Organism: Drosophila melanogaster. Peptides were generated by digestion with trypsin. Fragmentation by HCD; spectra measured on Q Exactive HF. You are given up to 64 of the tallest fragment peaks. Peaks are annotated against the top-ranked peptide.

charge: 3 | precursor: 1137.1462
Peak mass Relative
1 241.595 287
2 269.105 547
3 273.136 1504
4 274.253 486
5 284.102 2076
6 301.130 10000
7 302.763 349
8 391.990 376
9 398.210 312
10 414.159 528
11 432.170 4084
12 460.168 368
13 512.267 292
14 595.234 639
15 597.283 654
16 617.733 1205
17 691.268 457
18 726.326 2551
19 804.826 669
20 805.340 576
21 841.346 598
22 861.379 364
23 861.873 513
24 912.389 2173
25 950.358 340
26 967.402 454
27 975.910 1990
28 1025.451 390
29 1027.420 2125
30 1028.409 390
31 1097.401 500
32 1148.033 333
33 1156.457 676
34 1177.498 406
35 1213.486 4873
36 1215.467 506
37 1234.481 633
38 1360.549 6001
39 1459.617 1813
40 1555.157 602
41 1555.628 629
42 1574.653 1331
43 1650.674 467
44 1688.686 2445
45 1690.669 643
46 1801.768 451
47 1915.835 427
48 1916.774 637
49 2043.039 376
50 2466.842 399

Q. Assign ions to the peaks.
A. 269.105 is internal HM; 273.136 is a(2); 301.130 is b(2); 414.159 is b(3)-H2O; 432.170 is b(3); 595.234 is b(4); 597.283 is y(4); 617.733 is b(10) 2+; 691.268 is b(11) 2+; 726.326 is y(5); 804.826 is b(13) 2+; 841.346 is y(6); 861.379 is b(14) 2+; 912.389 is y(7); 967.402 is b(16)-NH3 2+; 975.910 is b(16) 2+; 1025.451 is b(17) 2+; 1027.420 is y(8); 1097.401 is b(9); 1156.457 is y(9); 1213.486 is y(10); 1360.549 is y(11); 1459.617 is y(12); 1555.157 is y(26) 2+; 1574.653 is y(13); 1688.686 is y(14); 1801.768 is y(15)

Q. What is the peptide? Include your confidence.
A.
  YHMYSEGDNHFLNINDVFGEDADEYVC[Carbamidomethyl]R (0.99)

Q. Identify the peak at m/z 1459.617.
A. m/z 1459.617: y(12), the last 12 residues (VFGEDADEYVCR), charge 1+.

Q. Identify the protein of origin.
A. Bent, isoform F (bt, D1YSG0), residues 7694 to 7721.